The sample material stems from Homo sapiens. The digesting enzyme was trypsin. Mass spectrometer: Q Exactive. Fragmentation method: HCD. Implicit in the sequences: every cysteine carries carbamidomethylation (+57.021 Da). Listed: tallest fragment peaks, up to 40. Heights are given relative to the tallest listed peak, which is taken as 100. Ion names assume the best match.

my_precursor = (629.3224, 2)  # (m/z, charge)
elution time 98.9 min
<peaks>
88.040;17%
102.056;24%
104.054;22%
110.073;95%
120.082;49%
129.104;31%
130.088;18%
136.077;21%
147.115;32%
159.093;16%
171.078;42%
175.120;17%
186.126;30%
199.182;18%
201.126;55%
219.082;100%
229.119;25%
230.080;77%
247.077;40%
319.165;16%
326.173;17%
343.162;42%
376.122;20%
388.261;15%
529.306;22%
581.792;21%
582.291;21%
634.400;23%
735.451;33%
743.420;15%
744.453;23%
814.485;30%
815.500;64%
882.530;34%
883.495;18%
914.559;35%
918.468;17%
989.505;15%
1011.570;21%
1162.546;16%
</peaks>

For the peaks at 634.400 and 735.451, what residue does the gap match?
The match is threonine (T): gap 101.051, residue mass 101.048.

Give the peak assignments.
a1 at 88.040, imm E at 102.056, imm M at 104.054, imm F at 120.082, y1-H2O at 129.104, y1-NH3 at 130.088, y1 at 147.115, a2 at 219.082, b2 at 247.077, b3 at 376.122, y3 at 388.261, y5 at 634.400, y6 at 735.451, y8 at 1011.570

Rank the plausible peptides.
DMEFTFVQLK (secure, 99%)

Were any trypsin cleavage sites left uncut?
No missed cleavages.